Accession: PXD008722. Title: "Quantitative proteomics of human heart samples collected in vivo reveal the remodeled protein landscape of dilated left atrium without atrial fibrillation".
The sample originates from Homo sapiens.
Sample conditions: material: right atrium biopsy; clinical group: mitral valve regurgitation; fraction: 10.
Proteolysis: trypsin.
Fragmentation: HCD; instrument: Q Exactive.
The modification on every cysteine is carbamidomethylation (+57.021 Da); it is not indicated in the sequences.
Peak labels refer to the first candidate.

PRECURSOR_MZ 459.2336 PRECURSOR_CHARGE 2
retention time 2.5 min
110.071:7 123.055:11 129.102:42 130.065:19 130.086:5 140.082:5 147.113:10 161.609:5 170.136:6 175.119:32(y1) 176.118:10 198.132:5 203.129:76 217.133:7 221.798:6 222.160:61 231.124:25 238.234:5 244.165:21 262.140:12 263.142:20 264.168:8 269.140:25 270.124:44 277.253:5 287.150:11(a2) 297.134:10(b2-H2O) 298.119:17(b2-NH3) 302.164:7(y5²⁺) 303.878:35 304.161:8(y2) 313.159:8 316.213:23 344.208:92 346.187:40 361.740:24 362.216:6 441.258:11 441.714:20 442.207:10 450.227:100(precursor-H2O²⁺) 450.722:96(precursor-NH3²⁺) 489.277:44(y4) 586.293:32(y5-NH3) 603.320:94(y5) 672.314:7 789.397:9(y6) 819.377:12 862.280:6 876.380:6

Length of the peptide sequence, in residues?
Residue count: 7.

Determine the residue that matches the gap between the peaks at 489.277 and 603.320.
A difference of 114.043 is observed; it matches asparagine (N), residue mass 114.043.

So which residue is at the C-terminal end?
Arginine (R).

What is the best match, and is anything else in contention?
QWNGKER
Probability correct: 95%

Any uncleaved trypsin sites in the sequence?
The sequence shows 1: after K5.

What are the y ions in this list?
y1, y2, y4, y5 and y6.

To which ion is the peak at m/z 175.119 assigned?
m/z 175.119, ion y1, the last residue (R), charge 1+.